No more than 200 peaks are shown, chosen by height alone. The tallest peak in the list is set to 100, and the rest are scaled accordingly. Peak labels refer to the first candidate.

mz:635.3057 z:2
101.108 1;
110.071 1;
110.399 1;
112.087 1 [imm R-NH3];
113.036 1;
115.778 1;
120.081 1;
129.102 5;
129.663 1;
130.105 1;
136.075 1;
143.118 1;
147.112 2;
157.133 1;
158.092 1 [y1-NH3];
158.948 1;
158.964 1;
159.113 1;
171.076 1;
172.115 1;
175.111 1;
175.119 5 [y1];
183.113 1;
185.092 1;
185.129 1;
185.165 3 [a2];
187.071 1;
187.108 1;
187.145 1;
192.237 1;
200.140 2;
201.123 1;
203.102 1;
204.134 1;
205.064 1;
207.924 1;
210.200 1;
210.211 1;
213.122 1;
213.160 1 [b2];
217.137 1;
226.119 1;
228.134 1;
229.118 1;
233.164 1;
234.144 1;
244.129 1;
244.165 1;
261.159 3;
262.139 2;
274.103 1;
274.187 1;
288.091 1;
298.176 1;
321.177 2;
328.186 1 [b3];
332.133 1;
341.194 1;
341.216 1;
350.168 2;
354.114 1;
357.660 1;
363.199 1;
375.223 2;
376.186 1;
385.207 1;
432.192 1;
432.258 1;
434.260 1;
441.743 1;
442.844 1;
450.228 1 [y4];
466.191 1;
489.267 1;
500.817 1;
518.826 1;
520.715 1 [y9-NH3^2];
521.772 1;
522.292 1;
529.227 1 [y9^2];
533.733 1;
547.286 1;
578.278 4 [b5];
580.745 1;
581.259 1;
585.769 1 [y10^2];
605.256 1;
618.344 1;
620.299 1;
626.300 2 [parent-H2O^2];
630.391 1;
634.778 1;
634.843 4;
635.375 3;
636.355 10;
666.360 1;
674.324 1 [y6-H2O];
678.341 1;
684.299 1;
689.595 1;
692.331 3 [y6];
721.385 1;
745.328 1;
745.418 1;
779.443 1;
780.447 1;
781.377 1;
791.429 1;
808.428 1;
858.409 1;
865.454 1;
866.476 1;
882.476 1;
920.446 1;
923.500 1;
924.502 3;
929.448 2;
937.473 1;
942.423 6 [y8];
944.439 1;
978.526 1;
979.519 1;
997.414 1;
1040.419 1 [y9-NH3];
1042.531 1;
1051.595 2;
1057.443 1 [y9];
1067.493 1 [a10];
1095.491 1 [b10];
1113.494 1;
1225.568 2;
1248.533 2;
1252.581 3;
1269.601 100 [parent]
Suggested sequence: VIDLDQNTSSR + a sodium ion in place of a proton (+21.982 Da) (site open) [40%]

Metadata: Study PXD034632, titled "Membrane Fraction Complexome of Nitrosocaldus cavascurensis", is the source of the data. organism=Candidatus Nitrosocaldus cavascurensis. Experimental condition: material: cell membrane fraction; medium: freshwater medium with 1 mM ammonium chloride and 1 mM pyruvate; setting: bioreactor batch culture at 68 °C, pH 7.0; extract: n-dodecyl-beta-D-maltoside solubilized membrane proteins, blue-native PAGE gel bands. Enzyme used for proteolysis: trypsin. Acquired on Q Exactive HF. Where isotope peaks gave a fragment's charge, it was converted to its singly charged m/z.